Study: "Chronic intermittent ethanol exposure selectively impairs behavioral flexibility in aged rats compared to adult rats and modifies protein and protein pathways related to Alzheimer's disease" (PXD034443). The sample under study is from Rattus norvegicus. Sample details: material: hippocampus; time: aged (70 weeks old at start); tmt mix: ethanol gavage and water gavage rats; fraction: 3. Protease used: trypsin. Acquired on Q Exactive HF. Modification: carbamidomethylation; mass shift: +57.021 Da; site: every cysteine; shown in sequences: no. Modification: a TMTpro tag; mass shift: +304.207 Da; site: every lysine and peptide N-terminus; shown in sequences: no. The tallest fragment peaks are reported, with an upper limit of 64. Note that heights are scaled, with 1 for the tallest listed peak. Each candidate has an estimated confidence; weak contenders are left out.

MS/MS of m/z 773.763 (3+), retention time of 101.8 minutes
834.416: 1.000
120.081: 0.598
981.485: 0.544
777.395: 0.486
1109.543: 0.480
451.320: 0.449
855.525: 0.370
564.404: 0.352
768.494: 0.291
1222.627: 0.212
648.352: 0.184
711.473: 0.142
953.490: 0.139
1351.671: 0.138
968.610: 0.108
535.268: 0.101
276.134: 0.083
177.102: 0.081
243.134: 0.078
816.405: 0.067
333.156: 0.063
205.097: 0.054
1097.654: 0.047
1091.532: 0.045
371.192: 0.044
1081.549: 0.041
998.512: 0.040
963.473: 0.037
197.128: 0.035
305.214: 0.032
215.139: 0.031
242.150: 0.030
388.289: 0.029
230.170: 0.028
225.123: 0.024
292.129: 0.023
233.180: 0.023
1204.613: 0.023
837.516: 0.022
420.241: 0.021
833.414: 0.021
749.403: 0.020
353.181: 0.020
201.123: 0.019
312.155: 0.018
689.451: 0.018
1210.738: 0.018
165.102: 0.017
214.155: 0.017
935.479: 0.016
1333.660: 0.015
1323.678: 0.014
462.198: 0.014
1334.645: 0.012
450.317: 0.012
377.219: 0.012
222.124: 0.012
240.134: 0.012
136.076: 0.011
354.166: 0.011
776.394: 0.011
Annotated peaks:
- y1 +K, 451.320
- y2 +L, 564.404
- y3 +F, 711.473
- y4 +G, 768.494
- y5 +S, 855.525
- y6 +I, 968.610
- y7 +E, 1097.654
- y8 +L, 1210.738
- b1 +D, 420.241
- b2 +D, 535.268
- b3 +L, 648.352
- b4 +E, 777.395
- b5 +G, 834.416
- b6 +F, 981.485
- b7 +Q, 1109.543
- b8 +L, 1222.627
- b9 +E, 1351.671
- y5-H2O, 837.516
- b5-H2O, 816.405
- b6-H2O, 963.473
- b7-H2O, 1091.532
- b8-H2O, 1204.613
- b9-H2O, 1333.660
- b9-NH3, 1334.645
- a4, 749.403
- a6, 953.490
- a7, 1081.549
- a9, 1323.678
- GF-CO internal, 177.102
- IS internal, 201.123
- GF internal, 205.097
- QL-CO internal, 214.155
- LE-CO internal, 215.139
- LE-H2O internal, 225.123
- QL internal, 242.150
- LE internal, 243.134
- FQ internal, 276.134
- SGF internal, 292.129
- GFQ internal, 333.156
- QLE-H2O internal, 353.181
- QLE internal, 371.192
- EGFQ internal, 462.198
- imm F, 120.081
- cleaved tag, 305.214
Peptide call: DDLEGFQLEISGFLK - high
PTMs: only the fixed ones; Monoisotopic mass: 2318.2655 Da; Bond coverage: 14 of 14; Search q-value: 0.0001; Order not shown by the fragments: none